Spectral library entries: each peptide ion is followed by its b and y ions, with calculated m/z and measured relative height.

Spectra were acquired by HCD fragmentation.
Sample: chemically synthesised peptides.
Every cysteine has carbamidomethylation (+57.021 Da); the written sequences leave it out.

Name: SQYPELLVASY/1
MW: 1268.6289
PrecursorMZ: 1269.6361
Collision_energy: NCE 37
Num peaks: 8
182.0812 4 y1
216.0979 100 b2
269.1132 8 y2
379.1612 30 b3
476.2140 3 b4
605.2566 5 b5
718.3406 8 b6
831.4247 3 b7

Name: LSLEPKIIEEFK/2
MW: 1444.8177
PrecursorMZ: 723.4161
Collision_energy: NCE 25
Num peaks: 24
147.1128 13 y1
201.1234 8 b2
294.1812 45 y2
314.2074 7 b3
423.2238 8 y3
443.2500 29 b4
502.2948 17 y8^2+
552.2664 3 y4
566.8160 2 y9^2+
576.8292 4 b10^2+
623.3581 32 y10^2+
650.3634 2 b11^2+
665.3505 6 y5
666.8741 33 y11^2+
778.4345 3 y6
781.4818 3 b7
894.5659 3 b8
906.5295 2 y7
1003.5823 100 y8
1023.6085 10 b9
1132.6249 12 y9
1152.6511 36 b10
1245.7089 6 y10
1299.7195 12 b11

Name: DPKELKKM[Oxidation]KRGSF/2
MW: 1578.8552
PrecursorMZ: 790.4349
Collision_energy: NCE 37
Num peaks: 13
213.0870 6 b2
341.1819 12 b3
466.2408 9 y4
470.2245 11 b4
594.3358 10 y5
620.3475 8 y10^2+
684.3950 11 y11^2+
732.9214 100 y12^2+
741.3712 8 y6
869.4662 17 y7
997.5612 12 y8
1110.6453 10 y9
1239.6877 6 y10

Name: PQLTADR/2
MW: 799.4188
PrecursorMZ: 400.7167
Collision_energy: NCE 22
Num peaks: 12
175.1190 15 y1
226.1186 58 b2
231.6190 1 y4^2+
290.1459 2 y2
339.2027 14 b3
352.1903 6 y6^2+
361.1830 6 y3
440.2504 1 b4
462.2307 30 y4
575.3148 100 y5
626.3144 4 b6
703.3734 34 y6

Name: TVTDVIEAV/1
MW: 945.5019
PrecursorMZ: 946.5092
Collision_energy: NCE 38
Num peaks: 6
118.0863 5 y1
189.1234 4 y2
201.1234 100 b2
302.1711 14 b3
417.1980 61 b4
516.2664 14 b5

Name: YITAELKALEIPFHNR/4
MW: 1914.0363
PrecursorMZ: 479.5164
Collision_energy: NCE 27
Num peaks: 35
175.1190 1 y1
213.6140 2 y3^2+
277.1547 13 b2
287.1483 1 y4^2+
289.1619 2 y2
335.6746 52 y5^2+
378.2024 1 b3
392.2166 15 y6^2+
408.8998 2 y10^3+
426.2208 11 y3
445.7527 1 b8^2+
446.5945 6 y11^3+
456.7379 2 y7^2+
489.6087 3 y12^3+
513.2800 11 y8^2+
513.2877 11 y13^3+
546.9703 100 y14^3+
548.7985 6 y9^2+
566.8160 1 b10^2+
573.2892 9 y4
578.2820 1 b5
584.6649 17 y15^3+
612.8460 7 y10^2+
669.3881 6 y11^2+
670.3420 55 y5
691.3661 1 b6
733.9094 8 y12^2+
769.4279 7 y13^2+
783.4260 3 y6
819.9517 4 y14^2+
890.4982 1 b8
912.4686 2 y7
1025.5527 1 y8
1096.5898 2 y9
1132.6249 1 b10

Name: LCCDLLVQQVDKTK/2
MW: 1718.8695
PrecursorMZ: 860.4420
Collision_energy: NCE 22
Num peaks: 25
147.1128 18 y1
248.1605 37 y2
274.1220 60 b2
376.2554 89 y3
434.1526 11 b3
491.2824 43 y4
549.1796 52 b4
590.3508 19 y5
662.2637 50 b5
718.4094 44 y6
723.8847 77 y12^2+
775.3477 56 b6
787.3893 18 b13^2+
803.9000 67 y13^2+
846.4680 100 y7
874.4161 66 b7
945.5364 100 y8
1002.4747 16 b8
1058.6205 56 y9
1130.5333 15 b9
1171.7045 43 y10
1229.6017 23 b10
1286.7314 25 y11
1344.6287 52 b11
1446.7621 59 y12

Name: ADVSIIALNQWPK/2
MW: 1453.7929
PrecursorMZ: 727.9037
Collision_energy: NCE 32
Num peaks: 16
147.1128 66 y1
187.0713 32 b2
244.1656 94 y2
286.1397 45 b3
373.1718 46 b4
430.2449 32 y3
486.2558 28 b5
558.3035 10 y4
599.3399 10 b6
670.3770 14 b7
672.3464 46 y5
785.4304 41 y6
856.4676 86 y7
969.5516 100 y8
1082.6357 21 y9
1169.6677 27 y10

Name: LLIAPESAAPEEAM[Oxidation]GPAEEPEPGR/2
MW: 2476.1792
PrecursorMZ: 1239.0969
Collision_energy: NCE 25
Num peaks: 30
175.1190 1 y1
227.1754 7 b2
329.1932 15 y3
340.2595 14 b3
411.2966 10 b4
555.2885 18 y5
637.3920 5 b6
684.3311 10 y6
724.4240 4 b7
795.4611 14 b8
806.3514 4 y15^2+
841.8699 2 y16^2+
866.4982 36 b9
920.9045 1 y18^2+
981.4636 5 y9
1033.9521 100 y20^2+
1038.4851 13 y10
1069.4708 40 y21^2+
1126.0128 11 y22^2+
1185.5205 8 y11
1221.6361 2 b12
1256.5576 5 y12
1292.6732 2 b13
1385.6002 3 y13
1439.7086 4 b14
1611.6956 74 y15
1682.7327 20 y16
1753.7698 7 y17
1840.8018 4 y18
1922.9052 5 b19

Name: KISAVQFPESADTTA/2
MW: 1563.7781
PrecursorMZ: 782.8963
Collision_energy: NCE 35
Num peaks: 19
191.1026 100 y2
242.1863 13 b2
292.1503 10 y3
329.2183 10 b3
387.7291 2 b7^2+
400.2554 18 b4
499.3239 50 b5
500.7767 2 b9^2+
544.2928 2 b10^2+
627.3824 47 b6
774.4509 98 b7
791.3417 30 y8
871.5036 3 b8
938.4102 7 y9
1000.5462 19 b9
1087.5782 11 b10
1158.6154 12 b11
1273.6423 13 b12
1374.6899 2 b13